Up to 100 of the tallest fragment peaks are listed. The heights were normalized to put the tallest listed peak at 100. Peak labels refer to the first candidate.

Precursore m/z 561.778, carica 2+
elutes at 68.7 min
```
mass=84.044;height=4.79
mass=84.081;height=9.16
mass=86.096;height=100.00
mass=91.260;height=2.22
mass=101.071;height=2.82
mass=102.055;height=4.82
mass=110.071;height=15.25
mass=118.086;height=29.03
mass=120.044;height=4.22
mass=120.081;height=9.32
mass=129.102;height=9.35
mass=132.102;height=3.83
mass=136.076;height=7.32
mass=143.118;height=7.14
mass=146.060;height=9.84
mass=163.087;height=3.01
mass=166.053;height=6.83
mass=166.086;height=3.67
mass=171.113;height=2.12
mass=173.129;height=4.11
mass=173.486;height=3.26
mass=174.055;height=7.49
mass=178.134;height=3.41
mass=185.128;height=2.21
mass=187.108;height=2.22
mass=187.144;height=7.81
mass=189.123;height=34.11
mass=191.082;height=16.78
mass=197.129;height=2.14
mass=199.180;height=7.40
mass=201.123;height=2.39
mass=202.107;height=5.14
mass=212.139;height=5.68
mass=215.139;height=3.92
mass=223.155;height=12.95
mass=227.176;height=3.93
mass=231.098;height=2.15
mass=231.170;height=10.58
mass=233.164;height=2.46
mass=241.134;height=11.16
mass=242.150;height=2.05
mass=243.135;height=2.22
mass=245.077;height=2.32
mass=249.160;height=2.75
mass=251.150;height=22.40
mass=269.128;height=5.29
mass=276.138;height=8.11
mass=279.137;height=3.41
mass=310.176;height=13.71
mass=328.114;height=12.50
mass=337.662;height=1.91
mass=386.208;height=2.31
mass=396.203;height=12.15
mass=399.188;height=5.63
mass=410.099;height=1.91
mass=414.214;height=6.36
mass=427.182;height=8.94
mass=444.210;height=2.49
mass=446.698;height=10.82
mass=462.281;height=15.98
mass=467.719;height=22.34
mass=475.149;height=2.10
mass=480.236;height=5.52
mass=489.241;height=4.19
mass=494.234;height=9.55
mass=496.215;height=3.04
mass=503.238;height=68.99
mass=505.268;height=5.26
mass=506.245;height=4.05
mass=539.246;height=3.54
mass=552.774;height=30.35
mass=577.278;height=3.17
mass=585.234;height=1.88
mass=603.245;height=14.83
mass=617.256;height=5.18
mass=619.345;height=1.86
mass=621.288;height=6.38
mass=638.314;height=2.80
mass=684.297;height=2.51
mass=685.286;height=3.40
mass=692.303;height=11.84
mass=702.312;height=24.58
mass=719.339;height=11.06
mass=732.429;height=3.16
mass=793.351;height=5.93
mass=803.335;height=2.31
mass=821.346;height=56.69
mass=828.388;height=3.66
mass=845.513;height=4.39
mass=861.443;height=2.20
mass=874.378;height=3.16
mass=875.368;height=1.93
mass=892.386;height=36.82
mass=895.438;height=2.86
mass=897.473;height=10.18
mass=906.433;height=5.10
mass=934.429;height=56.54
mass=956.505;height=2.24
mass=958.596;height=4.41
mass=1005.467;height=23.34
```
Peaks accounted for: y1 +V at 118.086 | y2 +A at 189.123 | b2 +HL at 251.150 | b3 +Y at 414.214 | b4 +Y at 577.278 | b5 +D at 692.303 | b6 +E at 821.346 | b7 +I at 934.429 | b7++ at 467.719 | b8 +A at 1005.467 | b8++ at 503.238 | y2-H2O at 171.113 | b3-H2O at 396.203 | b6-H2O at 803.335 | b8-H2O++ at 494.234 | a2 at 223.155 | a6 at 793.351 | a7 at 906.433 | p-H2O++ at 552.774 | internal IA at 185.128 | internal EI-CO at 215.139 | internal EI at 243.135 | internal DE at 245.077 | imm(E-H2O) at 84.044 | imm(L/I) at 86.096 | imm(E) at 102.055 | imm(H) at 110.071 | imm(Y) at 136.076
Match: HLYYDEIAV, probability 99%
Modifications: none; Formula: C53H75N11O16; Intensity explained: 56%; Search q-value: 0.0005

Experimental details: Origin (species): Homo sapiens. Recorded for this sample: run type: fraction series; strain: SK-N-MC expressing HLA-A*02:01; material: cells; health: Ewing sarcoma; treatment: interferon gamma; dose: 100 IU/mL; time: 24 h; extract: HLA class I peptides (bb7.2 immunoprecipitation); fraction: 2. Take into account that no protease digestion was applied to these peptides. Note that the data were acquired on Orbitrap Fusion with HCD fragmentation.